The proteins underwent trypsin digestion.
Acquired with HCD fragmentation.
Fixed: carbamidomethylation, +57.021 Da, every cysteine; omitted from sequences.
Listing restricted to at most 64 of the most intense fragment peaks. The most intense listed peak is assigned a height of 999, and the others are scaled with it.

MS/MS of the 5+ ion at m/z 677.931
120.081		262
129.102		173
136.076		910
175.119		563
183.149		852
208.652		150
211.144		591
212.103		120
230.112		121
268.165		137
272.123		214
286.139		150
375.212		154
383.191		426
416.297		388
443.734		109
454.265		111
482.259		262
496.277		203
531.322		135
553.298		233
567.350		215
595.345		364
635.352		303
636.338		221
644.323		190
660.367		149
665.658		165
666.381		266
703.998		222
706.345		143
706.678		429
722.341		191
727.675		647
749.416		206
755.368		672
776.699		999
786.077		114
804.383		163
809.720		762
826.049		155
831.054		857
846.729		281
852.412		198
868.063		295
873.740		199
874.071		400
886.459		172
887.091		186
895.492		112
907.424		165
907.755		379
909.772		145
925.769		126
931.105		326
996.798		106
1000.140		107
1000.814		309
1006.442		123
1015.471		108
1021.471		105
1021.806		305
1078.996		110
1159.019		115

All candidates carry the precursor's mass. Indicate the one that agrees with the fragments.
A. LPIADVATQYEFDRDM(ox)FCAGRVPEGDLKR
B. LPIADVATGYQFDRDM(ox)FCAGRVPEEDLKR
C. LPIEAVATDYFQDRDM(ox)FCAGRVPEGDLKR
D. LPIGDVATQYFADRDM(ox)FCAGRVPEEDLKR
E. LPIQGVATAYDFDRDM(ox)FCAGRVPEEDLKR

D. Count the b and y ions that match: 7 for A, 12 for B, 8 for C, 22 for D and 12 for E.

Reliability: 0.99
Ion assignments: 120.081 -> imm(F), 136.076 -> imm(Y), 175.119 -> y1+, 183.149 -> a2+, 208.652 -> y3++, 211.144 -> b2+, 212.103 -> TQ-H2O internal, 230.112 -> TQ internal, 268.165 -> PIG internal, 272.123 -> GDV internal, 286.139 -> IGD internal, 383.191 -> PIGD internal, 416.297 -> y3+, 443.734 -> y7++, 482.259 -> PIGDV internal, 496.277 -> b5+, 531.322 -> y4+, 553.298 -> PIGDVA internal, 567.350 -> a6+, 595.345 -> b6+, 635.352 -> y11++, 660.367 -> y5+, 665.658 -> y16+++, 666.381 -> b7+, 703.998 -> y17+++, 727.675 -> y18+++, 749.416 -> b8-H2O+, 776.699 -> y19+++, 831.054 -> y20+++, 873.740 -> y21+++, 874.071 -> y21+++ iso1, 886.459 -> y7+, 895.492 -> b9+, 907.424 -> y22+++, 907.755 -> y22+++ iso1, 931.105 -> y23+++, 1021.471 -> y26+++, 1021.806 -> y26+++ iso1